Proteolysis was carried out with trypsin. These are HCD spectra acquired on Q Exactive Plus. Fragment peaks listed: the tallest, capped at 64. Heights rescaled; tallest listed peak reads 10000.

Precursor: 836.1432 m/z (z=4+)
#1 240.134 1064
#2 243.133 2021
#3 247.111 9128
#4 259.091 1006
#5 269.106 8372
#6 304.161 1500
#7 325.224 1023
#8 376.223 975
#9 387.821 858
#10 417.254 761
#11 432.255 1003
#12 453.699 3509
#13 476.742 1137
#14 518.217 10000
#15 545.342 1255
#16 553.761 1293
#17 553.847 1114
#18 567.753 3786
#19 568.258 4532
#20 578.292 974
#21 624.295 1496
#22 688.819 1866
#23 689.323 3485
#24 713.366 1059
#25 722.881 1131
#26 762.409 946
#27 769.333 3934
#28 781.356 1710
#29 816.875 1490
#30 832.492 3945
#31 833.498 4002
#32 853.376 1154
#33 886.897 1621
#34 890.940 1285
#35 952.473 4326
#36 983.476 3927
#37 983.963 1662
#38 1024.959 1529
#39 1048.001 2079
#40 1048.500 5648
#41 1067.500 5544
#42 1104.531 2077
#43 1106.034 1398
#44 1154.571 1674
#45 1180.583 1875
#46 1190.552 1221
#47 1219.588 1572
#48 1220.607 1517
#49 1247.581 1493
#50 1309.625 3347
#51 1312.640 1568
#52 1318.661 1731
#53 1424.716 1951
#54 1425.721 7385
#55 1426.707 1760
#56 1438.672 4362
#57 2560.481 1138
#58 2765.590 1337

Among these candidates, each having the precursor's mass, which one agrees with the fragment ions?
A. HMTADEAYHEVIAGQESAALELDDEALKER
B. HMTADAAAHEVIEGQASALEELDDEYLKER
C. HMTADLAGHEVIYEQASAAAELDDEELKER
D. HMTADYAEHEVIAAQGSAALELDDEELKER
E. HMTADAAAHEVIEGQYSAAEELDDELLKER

B. The counts of b and y ions that match are 4 for A, 23 for B, 5 for C, 4 for D and 16 for E.

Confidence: 0.99
Peak labels:
243.133: internal-IE
259.091: internal-EE
269.106: b2
304.161: y2
432.255: y3
453.699: b9++
476.742: y7++
518.217: b10++
545.342: y4
567.753: b11++
568.258: b11++ M+1
624.295: b12++
688.819: b13++
769.333: b8
781.356: b15++
816.875: b16++
886.897: b18-H2O++
890.940: y15++
952.473: y7
983.476: y17++
1048.001: y18++
1067.500: y8
1104.531: y19++
1180.583: y9
1219.588: a12
1247.581: b12
1309.625: y10
1438.672: y11